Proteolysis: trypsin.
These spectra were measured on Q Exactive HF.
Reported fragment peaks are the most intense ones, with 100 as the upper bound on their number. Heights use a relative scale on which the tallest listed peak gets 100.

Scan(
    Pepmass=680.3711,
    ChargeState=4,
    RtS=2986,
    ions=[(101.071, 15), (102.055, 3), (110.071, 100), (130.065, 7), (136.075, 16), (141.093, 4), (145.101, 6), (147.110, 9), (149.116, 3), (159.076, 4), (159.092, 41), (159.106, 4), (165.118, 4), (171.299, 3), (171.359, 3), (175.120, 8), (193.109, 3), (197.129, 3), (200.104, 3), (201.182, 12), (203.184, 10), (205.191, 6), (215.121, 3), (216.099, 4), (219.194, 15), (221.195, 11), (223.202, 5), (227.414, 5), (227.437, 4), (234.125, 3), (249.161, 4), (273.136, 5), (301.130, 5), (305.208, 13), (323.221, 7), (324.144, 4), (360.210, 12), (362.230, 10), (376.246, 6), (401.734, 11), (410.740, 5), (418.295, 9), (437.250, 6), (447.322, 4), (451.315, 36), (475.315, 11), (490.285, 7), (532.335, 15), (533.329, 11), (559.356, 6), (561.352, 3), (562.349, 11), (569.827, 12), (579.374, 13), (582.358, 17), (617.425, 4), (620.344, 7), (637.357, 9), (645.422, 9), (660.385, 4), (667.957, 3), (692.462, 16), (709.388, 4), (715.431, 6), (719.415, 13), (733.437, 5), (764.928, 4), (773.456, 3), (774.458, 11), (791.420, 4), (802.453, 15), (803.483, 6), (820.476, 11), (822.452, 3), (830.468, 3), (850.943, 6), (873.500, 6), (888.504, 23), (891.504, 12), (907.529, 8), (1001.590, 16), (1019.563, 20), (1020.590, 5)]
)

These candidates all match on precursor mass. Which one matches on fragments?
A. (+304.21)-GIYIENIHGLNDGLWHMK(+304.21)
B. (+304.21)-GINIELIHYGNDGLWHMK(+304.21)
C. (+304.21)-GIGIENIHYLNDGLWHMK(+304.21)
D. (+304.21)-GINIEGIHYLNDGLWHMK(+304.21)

The answer is C. Matched b and y fragment ions: 10 for A, 9 for B, 15 for C and 13 for D.

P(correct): 99%
Assignments:
  102.055 imm E
  110.071 imm H
  136.075 imm Y
  159.092 imm W
  301.130 int HY
  324.144 int WH
  360.210 y(3)++
  362.230 b(1)
  447.322 a(2)
  451.315 y(1)
  475.315 b(2)
  532.335 b(3)
  569.827 b(8)++
  582.358 y(2)
  617.425 a(4)
  645.422 b(4)
  709.388 y(9)++
  719.415 y(3)
  764.928 b(11)++
  774.458 b(5)
  850.943 b(13)++
  888.504 b(6)
  1001.590 b(7)